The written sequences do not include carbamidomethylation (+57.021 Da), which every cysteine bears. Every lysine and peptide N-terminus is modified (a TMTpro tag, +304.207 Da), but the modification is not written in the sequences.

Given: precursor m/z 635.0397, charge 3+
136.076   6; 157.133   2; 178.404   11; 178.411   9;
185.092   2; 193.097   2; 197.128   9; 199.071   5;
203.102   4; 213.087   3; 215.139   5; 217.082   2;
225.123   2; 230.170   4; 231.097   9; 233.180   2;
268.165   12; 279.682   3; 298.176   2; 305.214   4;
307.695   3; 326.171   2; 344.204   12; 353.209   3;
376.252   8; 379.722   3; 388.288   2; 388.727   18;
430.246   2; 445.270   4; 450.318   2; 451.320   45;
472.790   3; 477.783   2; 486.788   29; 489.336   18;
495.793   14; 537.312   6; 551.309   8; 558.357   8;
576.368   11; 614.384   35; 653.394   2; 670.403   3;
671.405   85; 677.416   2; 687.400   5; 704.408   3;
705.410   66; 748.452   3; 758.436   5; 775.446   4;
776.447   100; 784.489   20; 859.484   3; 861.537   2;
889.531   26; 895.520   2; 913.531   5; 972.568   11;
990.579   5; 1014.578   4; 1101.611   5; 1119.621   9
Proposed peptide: ALSEALTELGYK (secure, 99%)
Modifications: only the fixed ones; Mass error: +0.7 ppm; Matched intensity: 75%; Bonds covered: 11 of 11; From protein: Serine hydroxymethyltransferase, cytosolic (SHMT1, P34896); Species: Homo sapiens; Stretches of unproven order: none
Peaks accounted for: 136.076 [Imm-Y], 197.128 [internal LT-18], 199.071 [internal SE-18], 203.102 [internal TE-28], 213.087 [internal TE-18], 215.139 [internal LT], 217.082 [internal SE], 231.097 [internal TE], 305.214 [whole tag], 307.695 [y2(2+)], 376.252 [b1], 451.320 [y1], 489.336 [b2], 558.357 [b3-18], 576.368 [b3], 614.384 [y2], 653.394 [y3-18], 671.405 [y3], 677.416 [a4], 687.400 [b4-18], 705.410 [b4], 748.452 [a5], 758.436 [b5-18], 776.447 [b5], 784.489 [y4], 861.537 [a6], 889.531 [b6], 895.520 [y5-18], 913.531 [y5], 972.568 [b7-18], 990.579 [b7], 1014.578 [y6], 1101.611 [b8-18], 1119.621 [b8]

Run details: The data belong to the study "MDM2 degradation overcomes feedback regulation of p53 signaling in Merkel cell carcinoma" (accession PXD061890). Material from Homo sapiens was analysed. The digestion used trypsin. Instrument = Orbitrap Fusion Lumos; fragmentation = HCD.